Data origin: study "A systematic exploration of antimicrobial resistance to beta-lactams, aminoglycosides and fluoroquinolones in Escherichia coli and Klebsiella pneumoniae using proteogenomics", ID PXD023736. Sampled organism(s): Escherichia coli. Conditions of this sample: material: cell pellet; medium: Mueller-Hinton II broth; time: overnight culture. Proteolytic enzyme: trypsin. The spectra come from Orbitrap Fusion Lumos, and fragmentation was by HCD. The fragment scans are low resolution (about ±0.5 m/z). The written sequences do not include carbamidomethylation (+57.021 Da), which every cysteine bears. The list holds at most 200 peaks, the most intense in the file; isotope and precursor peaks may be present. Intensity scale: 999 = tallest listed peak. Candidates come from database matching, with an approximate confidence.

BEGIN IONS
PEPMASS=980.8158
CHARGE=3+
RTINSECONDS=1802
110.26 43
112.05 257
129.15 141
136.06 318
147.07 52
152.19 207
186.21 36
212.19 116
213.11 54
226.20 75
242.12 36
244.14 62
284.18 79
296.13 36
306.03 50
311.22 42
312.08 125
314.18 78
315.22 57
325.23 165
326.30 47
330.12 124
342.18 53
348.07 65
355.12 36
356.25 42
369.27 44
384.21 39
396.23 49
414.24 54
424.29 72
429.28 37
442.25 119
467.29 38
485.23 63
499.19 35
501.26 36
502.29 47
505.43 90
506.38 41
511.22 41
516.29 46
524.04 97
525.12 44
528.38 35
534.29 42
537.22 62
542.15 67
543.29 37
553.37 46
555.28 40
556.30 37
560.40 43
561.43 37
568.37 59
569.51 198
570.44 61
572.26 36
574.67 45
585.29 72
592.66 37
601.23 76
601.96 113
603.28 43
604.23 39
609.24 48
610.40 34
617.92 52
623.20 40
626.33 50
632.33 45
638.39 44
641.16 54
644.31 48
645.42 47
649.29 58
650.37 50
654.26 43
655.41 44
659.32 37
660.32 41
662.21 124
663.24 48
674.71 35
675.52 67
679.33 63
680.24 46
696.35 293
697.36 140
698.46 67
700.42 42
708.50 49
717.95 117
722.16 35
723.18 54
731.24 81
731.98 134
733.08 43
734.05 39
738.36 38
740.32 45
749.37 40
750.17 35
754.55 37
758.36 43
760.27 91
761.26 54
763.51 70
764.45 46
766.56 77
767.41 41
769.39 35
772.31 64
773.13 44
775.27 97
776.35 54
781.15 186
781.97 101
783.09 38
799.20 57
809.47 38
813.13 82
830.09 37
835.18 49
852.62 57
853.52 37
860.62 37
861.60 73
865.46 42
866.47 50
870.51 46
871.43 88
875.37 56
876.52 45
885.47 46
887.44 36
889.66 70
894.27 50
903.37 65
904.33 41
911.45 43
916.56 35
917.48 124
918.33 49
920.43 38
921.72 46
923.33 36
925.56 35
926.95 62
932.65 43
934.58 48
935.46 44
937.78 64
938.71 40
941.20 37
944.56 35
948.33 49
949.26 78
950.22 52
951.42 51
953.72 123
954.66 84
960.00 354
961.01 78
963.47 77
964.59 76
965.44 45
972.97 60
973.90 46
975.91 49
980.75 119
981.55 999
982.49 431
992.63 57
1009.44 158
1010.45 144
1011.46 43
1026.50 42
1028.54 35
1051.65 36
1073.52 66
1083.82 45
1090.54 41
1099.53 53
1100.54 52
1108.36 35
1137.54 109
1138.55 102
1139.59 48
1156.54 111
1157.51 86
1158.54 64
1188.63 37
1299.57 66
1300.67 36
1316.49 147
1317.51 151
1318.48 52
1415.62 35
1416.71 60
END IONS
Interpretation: RM(+15.99)EAAGKPTDKPNLVCGPVQICW(+31.99)HK
Estimated probability: 90%
Mods: oxidation on M2 and dioxidation on W23
Formula: C125H202N38O38S3
Precursor mass error: +1.7 ppm
Bond coverage: 13 of 24
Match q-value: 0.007
Neutral mass: 2939.426 Da
Order taken from the database: R1-G6, K7-D10, P12-L14, P18-V19
Labelled peaks:
129.15 → a(1) or y(1)-H2O
147.07 → y(1)
284.18 → y(2)
502.29 → y(3)
632.33 → b(6)
662.21 → y(4)
663.24 → y(4) isotope
763.51 → b(14)++
775.27 → y(5)
776.35 → y(5) isotope
813.13 → b(15)++ or y(21)+++
870.51 → y(14)++
903.37 → y(6)
904.33 → y(6) isotope
921.72 → b(17)++
934.58 → y(15)++
1073.52 → b(10)
1083.82 → b(20)++
1099.53 → y(8)
1156.54 → y(9)
1157.51 → y(9) isotope
1316.49 → y(10)
1317.51 → y(10) isotope
1415.62 → y(11)